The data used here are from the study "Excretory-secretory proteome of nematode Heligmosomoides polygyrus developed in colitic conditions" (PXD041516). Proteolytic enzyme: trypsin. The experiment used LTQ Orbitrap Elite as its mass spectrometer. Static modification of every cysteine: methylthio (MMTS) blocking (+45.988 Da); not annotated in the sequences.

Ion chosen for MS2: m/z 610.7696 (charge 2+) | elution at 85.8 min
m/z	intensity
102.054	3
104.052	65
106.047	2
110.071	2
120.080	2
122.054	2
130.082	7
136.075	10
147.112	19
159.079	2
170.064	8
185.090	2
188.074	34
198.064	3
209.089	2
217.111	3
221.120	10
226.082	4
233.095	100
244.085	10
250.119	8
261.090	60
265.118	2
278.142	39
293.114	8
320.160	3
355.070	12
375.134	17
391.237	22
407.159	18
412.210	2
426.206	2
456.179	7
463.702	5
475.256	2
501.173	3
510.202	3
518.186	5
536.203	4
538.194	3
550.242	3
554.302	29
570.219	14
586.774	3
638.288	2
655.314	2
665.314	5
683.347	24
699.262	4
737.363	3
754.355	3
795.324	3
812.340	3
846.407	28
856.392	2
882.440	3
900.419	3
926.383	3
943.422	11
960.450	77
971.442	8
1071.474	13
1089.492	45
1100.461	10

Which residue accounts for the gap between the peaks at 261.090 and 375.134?
The spacing of 114.044 matches asparagine (N), whose residue mass is 114.043.

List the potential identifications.
MENYEYLMK (confidence 99%)

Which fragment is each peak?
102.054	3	immonium E
104.052	65	immonium M
106.047	2	?
110.071	2	?
120.080	2	?
122.054	2	?
130.082	7	?
136.075	10	immonium Y
147.112	19	y1
159.079	2	?
170.064	8	?
185.090	2	?
188.074	34	?
198.064	3	?
209.089	2	?
217.111	3	?
221.120	10	?
226.082	4	?
233.095	100	a2
244.085	10	?
250.119	8	?
261.090	60	b2
265.118	2	int YE-28
278.142	39	?
293.114	8	int YE
320.160	3	?
355.070	12	?
375.134	17	b3
391.237	22	y3
407.159	18	int ENY
412.210	2	?
426.206	2	?
456.179	7	int YEY
463.702	5	?
475.256	2	?
501.173	3	?
510.202	3	a4
518.186	5	?
536.203	4	int ENYE
538.194	3	b4
550.242	3	?
554.302	29	y4
570.219	14	int NYEY
586.774	3	?
638.288	2	?
655.314	2	?
665.314	5	?
683.347	24	y5
699.262	4	?
737.363	3	?
754.355	3	?
795.324	3	?
812.340	3	?
846.407	28	y6
856.392	2	?
882.440	3	?
900.419	3	?
926.383	3	?
943.422	11	y7-17
960.450	77	y7
971.442	8	?
1071.474	13	y8-18
1089.492	45	y8
1100.461	10	?